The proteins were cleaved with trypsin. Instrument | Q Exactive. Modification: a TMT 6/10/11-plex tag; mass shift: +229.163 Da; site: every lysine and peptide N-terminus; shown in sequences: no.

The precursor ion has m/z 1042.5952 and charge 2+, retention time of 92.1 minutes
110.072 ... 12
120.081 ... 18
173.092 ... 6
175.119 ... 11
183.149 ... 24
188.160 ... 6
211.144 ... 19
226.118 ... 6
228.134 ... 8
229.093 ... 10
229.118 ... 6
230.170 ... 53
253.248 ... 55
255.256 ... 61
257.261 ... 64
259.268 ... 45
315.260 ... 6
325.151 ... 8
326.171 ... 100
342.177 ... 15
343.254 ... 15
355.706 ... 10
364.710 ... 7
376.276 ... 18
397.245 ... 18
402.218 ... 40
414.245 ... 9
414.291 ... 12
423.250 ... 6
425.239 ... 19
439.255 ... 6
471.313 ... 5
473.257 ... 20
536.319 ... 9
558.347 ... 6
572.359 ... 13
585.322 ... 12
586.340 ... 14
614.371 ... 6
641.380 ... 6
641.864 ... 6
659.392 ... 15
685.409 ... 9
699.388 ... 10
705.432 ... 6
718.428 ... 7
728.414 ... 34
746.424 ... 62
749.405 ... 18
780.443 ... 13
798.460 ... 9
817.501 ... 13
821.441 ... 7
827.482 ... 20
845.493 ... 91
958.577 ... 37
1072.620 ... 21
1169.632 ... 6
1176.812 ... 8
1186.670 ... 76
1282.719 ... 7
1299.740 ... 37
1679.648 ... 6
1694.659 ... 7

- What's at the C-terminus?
  It is threonine (T).

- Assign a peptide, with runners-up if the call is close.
  LAGTSSVINNLPLDVVAAT 99%

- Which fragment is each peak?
    173.09 y2-H2O
  230.17 cleaved tag
  315.26 a1
  326.17 int(PLD)
  342.18 int(INN)
  343.25 b1
  414.29 b2
  425.24 int(PLDV)
  439.26 int(LPLD)
  471.31 b3
  572.36 b4
  641.38 b5-H2O
  659.39 b5
  718.43 a6
  728.41 b6-H2O
  746.42 b6
  817.50 a7
  827.48 b7-H2O
  845.49 b7
  958.58 b8
  1072.62 b9
  1169.63 b10-NH3
  1186.67 b10
  1282.72 b11-NH3
  1299.74 b11